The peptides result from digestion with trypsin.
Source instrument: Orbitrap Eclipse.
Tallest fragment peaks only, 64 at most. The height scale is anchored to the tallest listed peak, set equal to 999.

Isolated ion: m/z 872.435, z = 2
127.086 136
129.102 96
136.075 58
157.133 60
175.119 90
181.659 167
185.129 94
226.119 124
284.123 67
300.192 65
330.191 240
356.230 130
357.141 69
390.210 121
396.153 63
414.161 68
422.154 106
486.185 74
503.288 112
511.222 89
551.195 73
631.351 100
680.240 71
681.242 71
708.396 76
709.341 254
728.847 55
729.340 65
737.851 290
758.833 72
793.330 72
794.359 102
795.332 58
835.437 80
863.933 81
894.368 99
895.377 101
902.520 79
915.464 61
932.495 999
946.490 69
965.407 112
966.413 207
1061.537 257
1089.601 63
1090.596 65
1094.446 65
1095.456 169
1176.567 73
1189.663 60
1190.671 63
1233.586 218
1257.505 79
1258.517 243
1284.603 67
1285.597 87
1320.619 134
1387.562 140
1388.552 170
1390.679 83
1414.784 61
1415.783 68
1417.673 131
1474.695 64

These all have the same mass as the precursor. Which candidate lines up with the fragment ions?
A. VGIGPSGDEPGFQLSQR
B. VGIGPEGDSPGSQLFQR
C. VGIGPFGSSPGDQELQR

A; VGIGPSGDEPGFQLSQR.

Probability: 99%
Annotated peaks: a2 = 129.102, y1 = 175.119, internal EPG = 284.123, internal PSGD = 357.141, y3 = 390.210, internal PSGDE = 486.185, y5 = 631.351, y13(2+) = 709.341, y14-H2O(2+) = 728.847, y14-NH3(2+) = 729.340, y14(2+) = 737.851, y7 = 835.437, y8-NH3 = 915.464, y8 = 932.495, y9 = 1061.537, y10 = 1176.567, y11 = 1233.586, y12 = 1320.619, y13 = 1417.673, y14 = 1474.695